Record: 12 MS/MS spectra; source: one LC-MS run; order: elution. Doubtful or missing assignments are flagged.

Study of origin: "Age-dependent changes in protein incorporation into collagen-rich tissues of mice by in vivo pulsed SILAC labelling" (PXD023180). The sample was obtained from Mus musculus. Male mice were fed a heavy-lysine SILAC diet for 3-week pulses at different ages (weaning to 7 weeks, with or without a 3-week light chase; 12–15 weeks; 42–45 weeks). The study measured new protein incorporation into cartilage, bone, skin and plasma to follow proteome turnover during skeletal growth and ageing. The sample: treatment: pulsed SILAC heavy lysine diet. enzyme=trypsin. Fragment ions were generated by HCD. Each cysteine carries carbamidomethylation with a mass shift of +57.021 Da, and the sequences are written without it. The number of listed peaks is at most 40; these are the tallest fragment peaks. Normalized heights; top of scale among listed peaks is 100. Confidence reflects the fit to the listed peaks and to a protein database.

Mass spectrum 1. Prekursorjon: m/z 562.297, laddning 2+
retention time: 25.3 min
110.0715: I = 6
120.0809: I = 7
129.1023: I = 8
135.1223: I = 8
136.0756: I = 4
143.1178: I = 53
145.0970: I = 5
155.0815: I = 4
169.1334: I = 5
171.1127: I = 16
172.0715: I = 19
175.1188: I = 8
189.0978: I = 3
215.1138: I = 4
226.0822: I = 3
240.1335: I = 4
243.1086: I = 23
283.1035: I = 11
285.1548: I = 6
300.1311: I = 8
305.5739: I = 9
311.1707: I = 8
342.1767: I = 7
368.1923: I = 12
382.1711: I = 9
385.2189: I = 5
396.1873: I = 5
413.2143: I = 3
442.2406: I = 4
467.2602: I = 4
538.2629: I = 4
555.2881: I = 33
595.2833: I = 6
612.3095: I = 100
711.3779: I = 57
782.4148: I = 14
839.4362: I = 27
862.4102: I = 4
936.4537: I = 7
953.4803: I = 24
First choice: GINGAVGP[Oxidation]P[Oxidation]GPR (confidence 65%); another sequence or form (confidence 35%)
Assigned peaks: 175.1188 = y1 +R | 442.2406 = y4 +P[Oxidation]GP | 555.2881 = y5 +P[Oxidation] | 612.3095 = y6 +G | 711.3779 = y7 +V | 782.4148 = y8 +A | 839.4362 = y9 +G | 953.4803 = y10 +N | 171.1127 = b2 +GI | 285.1548 = b3 +N | 342.1767 = b4 +G | 413.2143 = b5 +A | 538.2629 = y5-NH3 | 595.2833 = y6-NH3 | 936.4537 = y10-NH3 | 396.1873 = b5-NH3 | 143.1178 = a2 | 385.2189 = a5 | 155.0815 = int(GP) | 172.0715 = int(NG) | 243.1086 = int(NGA)

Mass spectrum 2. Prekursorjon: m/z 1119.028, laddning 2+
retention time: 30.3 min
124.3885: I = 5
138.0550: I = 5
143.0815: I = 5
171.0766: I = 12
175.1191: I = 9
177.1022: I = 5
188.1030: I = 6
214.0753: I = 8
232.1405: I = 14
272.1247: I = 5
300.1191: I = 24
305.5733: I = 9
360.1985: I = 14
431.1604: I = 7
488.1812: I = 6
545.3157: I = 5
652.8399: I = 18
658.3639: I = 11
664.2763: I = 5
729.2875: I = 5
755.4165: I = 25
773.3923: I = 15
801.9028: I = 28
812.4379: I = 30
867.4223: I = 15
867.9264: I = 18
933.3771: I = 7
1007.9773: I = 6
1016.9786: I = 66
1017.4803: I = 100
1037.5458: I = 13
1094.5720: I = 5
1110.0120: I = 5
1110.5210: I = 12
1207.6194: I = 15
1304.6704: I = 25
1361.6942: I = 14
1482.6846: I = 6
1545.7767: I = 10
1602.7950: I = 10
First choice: GFP[Oxidation]GEMGPSGPP[Oxidation]GPQGPP[Oxidation]GKQGR (confidence 70%); another sequence or form (confidence 30%)
Assigned peaks: 175.1191 = y1 +R | 232.1405 = y2 +G | 360.1985 = y3 +Q | 545.3157 = y5 +GK | 658.3639 = y6 +P[Oxidation] | 755.4165 = y7 +P | 812.4379 = y8 +G | 1037.5458 = y10 +PQ | 1094.5720 = y11 +G | 1207.6194 = y12 +P[Oxidation] | 1304.6704 = y13 +P | 652.8399 = y13^2 | 1361.6942 = y14 +G | 1545.7767 = y16 +PS | 773.3923 = y16^2 | 1602.7950 = y17 +G | 801.9028 = y17^2 | 867.4223 = y18^2 +M | 1016.9786 = y21^2 +P[Oxidation]GE | 933.3771 = b10 | 1007.9773 = y21-H2O^2 | 177.1022 = a2 | 1110.0120 = prec-H2O^2 | 1110.5210 = prec-NH3^2 | 143.0815 = int(P[Oxidation]G-CO) | 171.0766 = int(P[Oxidation]G) | 300.1191 = int(P[Oxidation]GE) | 431.1604 = int(P[Oxidation]GEM) | 488.1812 = int(P[Oxidation]GEMG) | 867.9264 = y18^2 13C | 1017.4803 = y21^2 13C

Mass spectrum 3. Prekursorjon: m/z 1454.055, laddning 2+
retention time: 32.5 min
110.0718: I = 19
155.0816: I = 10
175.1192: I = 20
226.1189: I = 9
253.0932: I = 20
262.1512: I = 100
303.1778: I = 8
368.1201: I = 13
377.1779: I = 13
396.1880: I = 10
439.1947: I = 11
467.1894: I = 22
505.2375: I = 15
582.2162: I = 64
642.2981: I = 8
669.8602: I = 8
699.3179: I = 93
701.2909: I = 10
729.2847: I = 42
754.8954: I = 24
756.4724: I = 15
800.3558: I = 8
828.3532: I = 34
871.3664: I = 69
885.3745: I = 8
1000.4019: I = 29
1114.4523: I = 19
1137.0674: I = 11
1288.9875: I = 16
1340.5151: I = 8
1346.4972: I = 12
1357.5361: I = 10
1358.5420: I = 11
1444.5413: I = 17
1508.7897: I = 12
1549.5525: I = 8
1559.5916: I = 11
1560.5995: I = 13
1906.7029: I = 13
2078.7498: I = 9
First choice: DVDHDFVGDACDSDQDQDGDGHQDSR at M+2 (confidence 80%); DVDHDFVGDACDSDQ[Deamidated]DQDGDGHQDSR at M+1 (confidence 20%)
A deamidated peptide is hard to tell from a heavier isotope of the unmodified one.
Assigned peaks under the best match: 175.1192 = y1 +R | 262.1512 = y2 +S | 377.1779 = y3 +D | 505.2375 = y4 +Q | 642.2981 = y5 +H | 699.3179 = y6 +G | 871.3664 = y8 +GD | 1114.4523 = y10 +QD | 1357.5361 = y12 +QD | 1559.5916 = y14 +SD | 467.1894 = b4 | 582.2162 = b5 +D | 729.2847 = b6 +F | 828.3532 = b7 +V | 885.3745 = b8 +G | 1000.4019 = b9 +D | 1346.4972 = b12 +ACD | 1340.5151 = y12-NH3 | 439.1947 = a4 | 701.2909 = a6 | 800.3558 = a7 | 1444.5413 = prec-NH3^2 | 253.0932 = int(DH) | 368.1201 = int(DHD) | 110.0718 = imm. H | 1358.5420 = y12 13C | 1560.5995 = y14 13C

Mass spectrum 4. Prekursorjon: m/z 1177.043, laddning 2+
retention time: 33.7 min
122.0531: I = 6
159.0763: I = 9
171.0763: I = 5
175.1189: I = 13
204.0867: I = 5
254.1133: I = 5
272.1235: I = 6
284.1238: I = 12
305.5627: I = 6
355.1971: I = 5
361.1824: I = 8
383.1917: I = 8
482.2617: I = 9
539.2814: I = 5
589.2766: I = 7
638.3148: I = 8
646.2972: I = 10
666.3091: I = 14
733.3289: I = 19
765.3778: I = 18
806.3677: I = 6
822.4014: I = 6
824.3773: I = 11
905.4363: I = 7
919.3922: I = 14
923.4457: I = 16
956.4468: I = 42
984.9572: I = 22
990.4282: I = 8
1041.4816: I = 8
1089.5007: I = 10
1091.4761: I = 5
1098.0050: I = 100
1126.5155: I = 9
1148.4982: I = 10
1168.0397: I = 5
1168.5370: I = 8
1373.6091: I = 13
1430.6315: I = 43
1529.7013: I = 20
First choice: TGP[Oxidation]P[Oxidation]GP[Oxidation]P[Oxidation]GVVGPQGTAGESGPMGER (confidence 75%); another sequence or form (confidence 25%)
Assigned peaks: 175.1189 = y1 +R | 361.1824 = y3 +GE | 589.2766 = y5 +PM | 646.2972 = y6 +G | 733.3289 = y7 +S | 919.3922 = y9 +GE | 990.4282 = y10 +A | 1091.4761 = y11 +T | 1148.4982 = y12 +G | 1373.6091 = y14 +PQ | 1430.6315 = y15 +G | 1529.7013 = y16 +V | 956.4468 = y20^2 | 984.9572 = y21^2 +G | 1041.4816 = y22^2 +P[Oxidation] | 1098.0050 = y23^2 +P[Oxidation] | 1126.5155 = y24^2 +G | 159.0763 = b2 +TG | 272.1235 = b3 +P[Oxidation] | 824.3773 = b9 | 923.4457 = b10 +V | 1089.5007 = y23-NH3^2 | 254.1133 = b3-H2O | 806.3677 = b9-H2O | 905.4363 = b10-H2O | 1168.0397 = prec-H2O^2 | 171.0763 = int(GP[Oxidation]) | 284.1238 = int(GP[Oxidation]P[Oxidation]) | 383.1917 = int(P[Oxidation]P[Oxidation]GV) | 482.2617 = int(P[Oxidation]P[Oxidation]GVV) | 539.2814 = int(P[Oxidation]P[Oxidation]GVVG) | 1168.5370 = prec-H2O^2 13C

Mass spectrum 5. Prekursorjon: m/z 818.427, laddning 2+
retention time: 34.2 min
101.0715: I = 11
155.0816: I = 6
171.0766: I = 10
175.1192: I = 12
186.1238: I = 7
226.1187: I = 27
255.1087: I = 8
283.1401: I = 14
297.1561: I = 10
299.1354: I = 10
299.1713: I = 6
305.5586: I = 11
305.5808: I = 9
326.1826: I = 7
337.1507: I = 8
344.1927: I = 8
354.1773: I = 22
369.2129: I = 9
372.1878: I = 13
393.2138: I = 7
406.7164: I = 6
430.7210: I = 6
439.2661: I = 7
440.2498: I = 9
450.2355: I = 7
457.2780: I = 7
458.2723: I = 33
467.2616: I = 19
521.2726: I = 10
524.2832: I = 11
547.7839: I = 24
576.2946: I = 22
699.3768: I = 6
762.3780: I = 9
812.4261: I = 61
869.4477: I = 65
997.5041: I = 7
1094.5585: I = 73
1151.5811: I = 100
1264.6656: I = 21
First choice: GSVGALGPQGP[Oxidation]P[Oxidation]GAP[Oxidation]GIR (confidence 75%); another sequence or form (confidence 25%)
Assigned peaks: 175.1192 = y1 +R | 458.2723 = y4 +P[Oxidation]GI | 699.3768 = y7 +P[Oxidation]GA | 812.4261 = y8 +P[Oxidation] | 869.4477 = y9 +G | 997.5041 = y10 +Q | 1094.5585 = y11 +P | 547.7839 = y11^2 | 1151.5811 = y12 +G | 576.2946 = y12^2 | 1264.6656 = y13 +L | 372.1878 = b5 | 226.1187 = b3-H2O | 283.1401 = b4-H2O | 354.1773 = b5-H2O | 467.2616 = b6-H2O | 524.2832 = b7-H2O | 344.1927 = a5 | 155.0816 = int(GP) | 171.0766 = int(GP[Oxidation]) | 299.1354 = int(QGP[Oxidation]) | 299.1713 = int(GALG) | 101.0715 = imm. Q

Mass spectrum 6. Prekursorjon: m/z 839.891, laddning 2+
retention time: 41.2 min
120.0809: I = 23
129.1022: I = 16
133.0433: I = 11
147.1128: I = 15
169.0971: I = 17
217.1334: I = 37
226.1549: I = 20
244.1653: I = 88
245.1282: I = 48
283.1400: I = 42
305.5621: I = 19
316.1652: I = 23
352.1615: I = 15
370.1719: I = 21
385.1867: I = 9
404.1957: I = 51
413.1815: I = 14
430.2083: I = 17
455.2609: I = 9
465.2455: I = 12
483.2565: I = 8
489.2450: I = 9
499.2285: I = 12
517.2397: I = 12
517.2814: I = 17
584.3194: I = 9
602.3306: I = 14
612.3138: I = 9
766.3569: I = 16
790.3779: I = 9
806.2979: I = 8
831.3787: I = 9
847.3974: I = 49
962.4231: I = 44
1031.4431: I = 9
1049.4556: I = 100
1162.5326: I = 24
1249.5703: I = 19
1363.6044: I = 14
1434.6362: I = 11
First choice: FPANSISN[Deamidated]GGSELCPK (confidence 99%)
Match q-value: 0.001
Assigned peaks: 147.1128 = y1 +K | 244.1653 = y2 +P | 404.1957 = y3 +C | 517.2814 = y4 +L | 790.3779 = y7 +GSE | 847.3974 = y8 +G | 962.4231 = y9 +N[Deamidated] | 1049.4556 = y10 +S | 1249.5703 = y12 +SI | 1363.6044 = y13 +N | 766.3569 = y15^2 +PA | 245.1282 = b2 +FP | 316.1652 = b3 +A | 430.2083 = b4 +N | 517.2397 = b5 +S | 129.1022 = y1-H2O | 226.1549 = y2-H2O | 1031.4431 = y10-H2O | 413.1815 = b4-NH3 | 499.2285 = b5-H2O | 612.3138 = b6-H2O | 217.1334 = a2 | 489.2450 = a5 | 831.3787 = prec-NH3^2 | 169.0971 = int(PA) | 283.1400 = int(PAN) | 370.1719 = int(PANS) | 483.2565 = int(PANSI) | 120.0809 = imm. F | 133.0433 = imm. C(cam)

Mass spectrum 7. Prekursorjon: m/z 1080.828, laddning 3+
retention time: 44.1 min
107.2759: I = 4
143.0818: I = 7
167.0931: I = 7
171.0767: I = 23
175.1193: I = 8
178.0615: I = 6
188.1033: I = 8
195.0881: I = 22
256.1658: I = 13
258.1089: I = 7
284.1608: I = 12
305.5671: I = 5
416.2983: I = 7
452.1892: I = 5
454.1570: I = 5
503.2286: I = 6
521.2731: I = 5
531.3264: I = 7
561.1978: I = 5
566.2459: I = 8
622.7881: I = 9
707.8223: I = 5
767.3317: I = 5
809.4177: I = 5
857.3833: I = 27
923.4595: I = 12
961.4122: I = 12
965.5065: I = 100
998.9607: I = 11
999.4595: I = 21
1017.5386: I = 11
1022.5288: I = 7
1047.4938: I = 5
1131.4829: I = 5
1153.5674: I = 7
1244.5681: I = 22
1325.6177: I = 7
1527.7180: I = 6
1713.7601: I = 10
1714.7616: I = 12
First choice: GHP[Oxidation]GSP[Oxidation]GPAGNP[Oxidation]GLP[Oxidation]GLP[Oxidation]GSMGDMVNYDDIKR (confidence 35%); another sequence or form (confidence 65%)
Assigned peaks: 175.1193 = y1 +R | 416.2983 = y3 +IK | 531.3264 = y4 +D | 809.4177 = y6 +YD | 923.4595 = y7 +N | 1022.5288 = y8 +V | 1153.5674 = y9 +M | 1325.6177 = y11 +GD | 1713.7601 = y15 | 857.3833 = y15^2 | 998.9607 = y18^2 +P[Oxidation]GL | 195.0881 = b2 +GH | 452.1892 = b5 +P[Oxidation]GS | 961.4122 = b11 | 1131.4829 = b13 +P[Oxidation]G | 566.2459 = b13^2 | 1244.5681 = b14 +L | 622.7881 = b14^2 | 707.8223 = b16^2 +P[Oxidation]G | 1527.7180 = b17 +L | 167.0931 = a2 | 143.0818 = int(P[Oxidation]G-CO) | 171.0767 = int(P[Oxidation]G) | 258.1089 = int(P[Oxidation]GS) | 284.1608 = int(P[Oxidation]GL) | 561.1978 = int(P[Oxidation]GSMGD) | 999.4595 = y18^2 13C | 1714.7616 = y15 13C

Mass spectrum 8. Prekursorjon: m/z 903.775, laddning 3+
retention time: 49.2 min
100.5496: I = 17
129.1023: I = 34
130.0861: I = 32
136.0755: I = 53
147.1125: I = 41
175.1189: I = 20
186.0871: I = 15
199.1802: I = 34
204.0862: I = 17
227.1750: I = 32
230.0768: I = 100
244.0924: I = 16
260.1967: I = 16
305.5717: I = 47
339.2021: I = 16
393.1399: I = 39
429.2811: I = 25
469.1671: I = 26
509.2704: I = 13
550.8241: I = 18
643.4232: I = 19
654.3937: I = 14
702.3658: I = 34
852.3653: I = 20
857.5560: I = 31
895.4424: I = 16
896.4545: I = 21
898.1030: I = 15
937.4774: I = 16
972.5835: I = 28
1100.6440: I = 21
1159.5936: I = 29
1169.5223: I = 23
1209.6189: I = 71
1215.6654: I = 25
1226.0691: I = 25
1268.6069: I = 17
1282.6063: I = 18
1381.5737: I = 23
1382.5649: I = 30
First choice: N[Deamidated]NYATMRPDSTEIDQDTINRIIK (confidence 75%); NN[Deamidated]YATMRPDSTEIDQDTINRIIK (confidence 25%)
Too few site-determining ions to place the modification firmly.
Assigned peaks under the best match: 147.1125 = y1 +K | 260.1967 = y2 +I | 643.4232 = y5 +NRI | 857.5560 = y7 +TI | 429.2811 = y7^2 | 972.5835 = y8 +D | 1100.6440 = y9 +Q | 550.8241 = y9^2 | 1215.6654 = y10 +D | 230.0768 = b2 +N[Deamidated]N | 393.1399 = b3 +Y | 852.3653 = b7 | 1381.5737 = b12 | 129.1023 = y1-H2O | 130.0861 = y1-NH3 | 898.1030 = prec-NH3^3 | 199.1802 = int(II-CO) | 227.1750 = int(II) | 244.0924 = int(DQ) | 136.0755 = imm. Y | 1382.5649 = b12 13C

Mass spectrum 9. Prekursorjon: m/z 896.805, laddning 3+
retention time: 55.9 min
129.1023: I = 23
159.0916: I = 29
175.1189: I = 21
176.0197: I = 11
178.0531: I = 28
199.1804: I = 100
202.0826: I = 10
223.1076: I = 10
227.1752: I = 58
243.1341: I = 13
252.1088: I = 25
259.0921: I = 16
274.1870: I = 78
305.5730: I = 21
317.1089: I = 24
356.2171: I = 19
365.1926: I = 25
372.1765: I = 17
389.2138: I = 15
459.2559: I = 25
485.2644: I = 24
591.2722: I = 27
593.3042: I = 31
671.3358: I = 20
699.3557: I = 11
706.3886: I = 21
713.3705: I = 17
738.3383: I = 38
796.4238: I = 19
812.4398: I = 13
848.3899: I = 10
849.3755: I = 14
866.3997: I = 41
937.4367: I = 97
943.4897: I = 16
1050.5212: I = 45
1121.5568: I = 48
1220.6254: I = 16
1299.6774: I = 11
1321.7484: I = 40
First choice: IIEELDVKPDGTRVAIAQFSDDVR at M+2 (confidence 99%)
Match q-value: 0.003
Assigned peaks: 175.1189 = y1 +R | 274.1870 = y2 +V | 389.2138 = y3 +D | 591.2722 = y5 +SD | 738.3383 = y6 +F | 866.3997 = y7 +Q | 937.4367 = y8 +A | 1050.5212 = y9 +I | 1121.5568 = y10 +A | 1220.6254 = y11 +V | 227.1752 = b2 +II | 356.2171 = b3 +E | 485.2644 = b4 +E | 713.3705 = b6 +LD | 812.4398 = b7 +V | 848.3899 = y7-H2O | 849.3755 = y7-NH3 | 199.1804 = a2 | 243.1341 = int(IE) | 259.0921 = int(EE) | 372.1765 = int(IEE)

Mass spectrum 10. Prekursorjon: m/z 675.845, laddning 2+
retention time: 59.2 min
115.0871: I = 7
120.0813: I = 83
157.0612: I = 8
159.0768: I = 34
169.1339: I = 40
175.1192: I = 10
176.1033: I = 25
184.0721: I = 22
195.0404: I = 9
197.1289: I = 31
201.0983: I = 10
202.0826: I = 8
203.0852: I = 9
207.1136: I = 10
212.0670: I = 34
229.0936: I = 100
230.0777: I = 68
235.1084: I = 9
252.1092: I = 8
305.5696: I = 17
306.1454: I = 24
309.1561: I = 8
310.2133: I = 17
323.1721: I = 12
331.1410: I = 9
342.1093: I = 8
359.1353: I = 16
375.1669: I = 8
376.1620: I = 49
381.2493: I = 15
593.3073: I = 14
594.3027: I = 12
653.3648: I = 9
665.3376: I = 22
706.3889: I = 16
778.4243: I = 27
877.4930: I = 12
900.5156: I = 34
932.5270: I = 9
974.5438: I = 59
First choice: NN[Deamidated]FPVLAANSFR (confidence 20%); N[Deamidated]NFPVLAANSFR (confidence 10%); NNFPVLAANSFR at M+1 (confidence 10%); another sequence or form (confidence 60%)
Assigned peaks under the best match: 175.1192 = y1 +R | 594.3027 = y5 | 665.3376 = y6 +A | 778.4243 = y7 +L | 877.4930 = y8 +V | 974.5438 = y9 +P | 230.0777 = b2 +NN[Deamidated] | 212.0670 = b2-H2O | 359.1353 = b3-H2O | 202.0826 = a2 | 310.2133 = int(PVL) | 381.2493 = int(PVLA) | 120.0813 = imm. F

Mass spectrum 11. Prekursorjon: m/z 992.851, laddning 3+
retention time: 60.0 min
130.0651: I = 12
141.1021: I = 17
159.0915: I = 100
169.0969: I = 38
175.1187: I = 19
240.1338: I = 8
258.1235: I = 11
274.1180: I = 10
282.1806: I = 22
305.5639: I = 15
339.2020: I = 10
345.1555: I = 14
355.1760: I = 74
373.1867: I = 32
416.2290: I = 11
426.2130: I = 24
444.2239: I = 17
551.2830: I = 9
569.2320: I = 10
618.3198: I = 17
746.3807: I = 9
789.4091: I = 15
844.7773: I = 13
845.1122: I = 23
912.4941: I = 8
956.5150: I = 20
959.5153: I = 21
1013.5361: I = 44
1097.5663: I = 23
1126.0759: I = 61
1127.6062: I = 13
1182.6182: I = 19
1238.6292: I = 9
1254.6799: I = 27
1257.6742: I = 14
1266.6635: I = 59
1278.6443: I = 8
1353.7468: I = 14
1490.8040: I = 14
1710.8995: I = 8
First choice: VSWAPALGPDSALGYHVQLGPLQGGSLER at M+1 (confidence 90%)
Assigned peaks: 175.1187 = y1 +R | 618.3198 = y6 | 746.3807 = y7 +Q | 956.5150 = y9 +PL | 1013.5361 = y10 +G | 1254.6799 = y12 +QL | 1353.7468 = y13 +V | 1490.8040 = y14 +H | 1710.8995 = y16 +GY | 912.4941 = y17^2 +L | 1097.5663 = y21^2 | 1126.0759 = y22^2 +G | 1182.6182 = y23^2 +L | 1266.6635 = y25^2 +PA | 373.1867 = b3 +VSW | 444.2239 = b4 +A | 169.0969 = b2-H2O | 355.1760 = b3-H2O | 426.2130 = b4-H2O | 416.2290 = a4 | 240.1338 = int(APA) | 258.1235 = int(WA) | 274.1180 = int(SW) | 282.1806 = int(PAL) | 339.2020 = int(PLQ) | 345.1555 = int(SWA) | 551.2830 = int(PALGPD) | 159.0915 = imm. W

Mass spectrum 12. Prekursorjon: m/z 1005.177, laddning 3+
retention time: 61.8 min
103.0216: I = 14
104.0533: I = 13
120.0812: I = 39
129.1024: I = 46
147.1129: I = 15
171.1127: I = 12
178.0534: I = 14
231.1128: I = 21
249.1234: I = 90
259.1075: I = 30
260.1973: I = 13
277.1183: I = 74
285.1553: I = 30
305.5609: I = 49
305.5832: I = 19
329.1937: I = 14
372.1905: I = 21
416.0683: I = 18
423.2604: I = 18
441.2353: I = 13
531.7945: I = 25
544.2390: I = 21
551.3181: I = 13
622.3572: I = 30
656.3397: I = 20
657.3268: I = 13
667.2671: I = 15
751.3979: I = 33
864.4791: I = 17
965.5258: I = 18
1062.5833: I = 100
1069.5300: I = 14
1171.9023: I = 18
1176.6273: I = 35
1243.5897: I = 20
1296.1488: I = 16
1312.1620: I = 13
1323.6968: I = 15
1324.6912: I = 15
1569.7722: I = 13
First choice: EFLGNLDNNSLKVNMFNPTLEAQYIK at M+1 (confidence 98%)
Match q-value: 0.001
Assigned peaks: 147.1129 = y1 +K | 260.1973 = y2 +I | 423.2604 = y3 +Y | 551.3181 = y4 +Q | 622.3572 = y5 +A | 751.3979 = y6 +E | 864.4791 = y7 +L | 965.5258 = y8 +T | 1062.5833 = y9 +P | 531.7945 = y9^2 | 1176.6273 = y10 +N | 1323.6968 = y11 +F | 1312.1620 = y23^2 | 277.1183 = b2 +EF | 129.1024 = y1-H2O | 259.1075 = b2-H2O | 372.1905 = b3-H2O | 544.2390 = b5-NH3 | 656.3397 = b6-H2O | 657.3268 = b6-NH3 | 249.1234 = a2 | 171.1127 = int(LG) | 285.1553 = int(LGN) | 441.2353 = int(PTLE) | 104.0533 = imm. M | 120.0812 = imm. F | 1324.6912 = y11 13C